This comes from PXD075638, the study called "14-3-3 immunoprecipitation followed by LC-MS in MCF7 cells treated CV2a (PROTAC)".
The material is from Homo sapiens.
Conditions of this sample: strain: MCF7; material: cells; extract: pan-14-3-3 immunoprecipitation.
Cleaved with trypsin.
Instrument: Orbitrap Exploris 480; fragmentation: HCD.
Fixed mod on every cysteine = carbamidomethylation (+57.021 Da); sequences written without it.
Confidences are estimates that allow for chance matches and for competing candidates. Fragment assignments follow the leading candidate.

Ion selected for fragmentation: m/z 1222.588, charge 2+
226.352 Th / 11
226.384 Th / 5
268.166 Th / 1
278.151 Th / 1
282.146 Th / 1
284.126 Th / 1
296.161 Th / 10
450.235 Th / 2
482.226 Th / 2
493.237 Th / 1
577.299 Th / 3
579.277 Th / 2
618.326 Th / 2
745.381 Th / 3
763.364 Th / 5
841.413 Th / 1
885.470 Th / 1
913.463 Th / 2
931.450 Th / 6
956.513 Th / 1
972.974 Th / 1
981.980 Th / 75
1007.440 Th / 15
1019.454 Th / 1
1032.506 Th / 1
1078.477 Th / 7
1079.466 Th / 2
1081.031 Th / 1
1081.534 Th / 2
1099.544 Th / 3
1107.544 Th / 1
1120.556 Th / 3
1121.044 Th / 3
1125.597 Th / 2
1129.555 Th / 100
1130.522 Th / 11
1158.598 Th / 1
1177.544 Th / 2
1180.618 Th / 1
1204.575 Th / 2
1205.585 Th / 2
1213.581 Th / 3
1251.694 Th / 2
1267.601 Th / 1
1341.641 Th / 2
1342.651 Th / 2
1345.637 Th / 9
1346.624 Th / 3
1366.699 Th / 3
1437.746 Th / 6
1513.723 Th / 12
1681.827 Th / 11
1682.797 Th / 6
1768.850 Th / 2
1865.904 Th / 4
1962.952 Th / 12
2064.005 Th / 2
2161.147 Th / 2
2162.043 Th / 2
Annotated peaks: 493.24 (y5) | 1007.44 (y11) | 1078.48 (y12) | 1177.54 (y13) | 1345.64 (y15) | 1513.72 (y17) | 1681.83 (y19) | 841.41 (y19++) | 1768.85 (y20) | 1865.90 (y21) | 1962.95 (y22) | 981.98 (y22++) | 2064.01 (y23) | 1032.51 (y23++) | 1081.03 (y24++) | 1129.56 (y25++) | 284.13 (b3) | 482.23 (b5) | 579.28 (b6) | 763.36 (b8) | 931.45 (b10) | 1099.54 (b12) | 1366.70 (b15) | 1437.75 (b16) | 972.97 (y22-H2O++) | 1120.56 (y25-H2O++) | 1121.04 (y25-NH3++) | 1081.53 (b12-H2O) | 1213.58 (p-H2O++) | 268.17 (internal PAV) | 278.15 (internal PPT-H2O) | 282.15 (internal PPS) | 296.16 (internal PPT) | 450.24 (internal PPSPA) | 577.30 (internal PPTPPS)
Possible sequences:
1. GEPPTPPSPAPAPAVAPGGSSESSSGR | 99%
Mods: none
Calculated monoisotopic mass: 2443.1615 Da
Share of listed intensity explained: 81%
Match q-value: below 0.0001
Source protein: Protein capicua homolog (CIC, Q96RK0)
Organism: Homo sapiens
Observed mass: 2443.161 Da